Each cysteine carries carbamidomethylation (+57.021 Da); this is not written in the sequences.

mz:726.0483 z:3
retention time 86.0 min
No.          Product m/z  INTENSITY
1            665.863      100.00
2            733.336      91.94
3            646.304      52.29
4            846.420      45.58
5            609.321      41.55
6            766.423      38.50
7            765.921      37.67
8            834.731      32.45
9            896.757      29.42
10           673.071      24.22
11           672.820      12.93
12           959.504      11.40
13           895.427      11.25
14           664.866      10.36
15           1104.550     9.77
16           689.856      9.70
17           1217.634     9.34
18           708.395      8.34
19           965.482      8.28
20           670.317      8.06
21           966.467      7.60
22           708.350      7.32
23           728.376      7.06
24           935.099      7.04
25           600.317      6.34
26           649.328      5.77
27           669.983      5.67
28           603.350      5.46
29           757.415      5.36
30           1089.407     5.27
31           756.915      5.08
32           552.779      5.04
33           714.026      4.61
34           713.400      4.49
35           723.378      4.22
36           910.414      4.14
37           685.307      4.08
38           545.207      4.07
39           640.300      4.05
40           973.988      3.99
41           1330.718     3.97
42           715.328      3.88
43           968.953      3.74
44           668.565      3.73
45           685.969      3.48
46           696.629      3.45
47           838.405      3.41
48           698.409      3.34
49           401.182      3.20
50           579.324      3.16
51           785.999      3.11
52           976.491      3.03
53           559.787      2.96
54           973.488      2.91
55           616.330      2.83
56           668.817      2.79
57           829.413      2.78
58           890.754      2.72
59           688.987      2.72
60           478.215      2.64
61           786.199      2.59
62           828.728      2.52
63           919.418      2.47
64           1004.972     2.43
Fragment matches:
- y4, 478.215
- y6 +PA, 646.304
- y7 +S, 733.336
- y8 +L, 846.420
- y9 +L, 959.504
- b5, 600.317
- b6 +Q, 728.376
- b8 +TF, 976.491
- b10 +GA, 1104.550
- b11 +L, 1217.634
- b12 +L, 1330.718
- y7-H2O, 715.328
- y18-H2O 2+, 973.488
- y18-NH3 2+, 973.988
Rank 1: LVQQMQTFGALLLSPADTDK, probability 99%
PTMs: none; Formula: C96H158N24O31S; Calculated mass: 2175.1246 Da; Error: -0.7 ppm; Explained intensity: 33%; Bond coverage: 9 of 19; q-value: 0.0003; Observed mass: 2175.123 Da

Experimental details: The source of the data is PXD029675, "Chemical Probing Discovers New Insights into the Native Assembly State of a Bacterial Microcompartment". The sample was obtained from Salmonella enterica subsp. enterica serovar Typhimurium str. LT2. Conditions of this sample: strain: LT2; treatment: DSSO cross-linker. Protease for the digest: trypsin. Spectra from Orbitrap Fusion Lumos, fragmentation method CID.